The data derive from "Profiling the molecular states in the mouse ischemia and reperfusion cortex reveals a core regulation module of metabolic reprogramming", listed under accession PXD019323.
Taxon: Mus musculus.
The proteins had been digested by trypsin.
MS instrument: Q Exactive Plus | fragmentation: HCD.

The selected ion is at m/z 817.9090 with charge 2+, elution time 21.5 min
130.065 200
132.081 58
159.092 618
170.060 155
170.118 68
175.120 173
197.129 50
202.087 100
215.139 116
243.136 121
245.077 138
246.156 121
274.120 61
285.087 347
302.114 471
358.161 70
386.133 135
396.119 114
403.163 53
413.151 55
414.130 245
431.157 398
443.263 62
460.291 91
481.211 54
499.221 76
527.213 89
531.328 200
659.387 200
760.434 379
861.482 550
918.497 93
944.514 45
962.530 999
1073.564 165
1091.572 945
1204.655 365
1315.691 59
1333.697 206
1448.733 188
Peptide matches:
1. WDELETTTQAK(+86.04)AR: 0.90
Calculated mass: 1633.7948 Da
Mass error: +5.3 ppm
Intensity explained: 79%
Protein: Spectrin beta chain (Sptbn2, Q68FG2)
Order not shown by the fragments: none
Peak identities: {"immonium W": 159.092, "y1": 175.120, "internal EL-28": 215.139, "internal EL": 243.136, "internal DE": 245.077, "y2": 246.156, "a2": 274.120, "b2": 302.114, "internal DEL": 358.161, "a3": 403.163, "b3-18": 413.151, "b3": 431.157, "y3-17": 443.263, "y3": 460.291, "y4": 531.328, "y5": 659.387, "y6": 760.434, "y7": 861.482, "y8-18": 944.514, "y8": 962.530, "y9-18": 1073.564, "y9": 1091.572, "y10": 1204.655, "y11-18": 1315.691, "y11": 1333.697, "y12": 1448.733}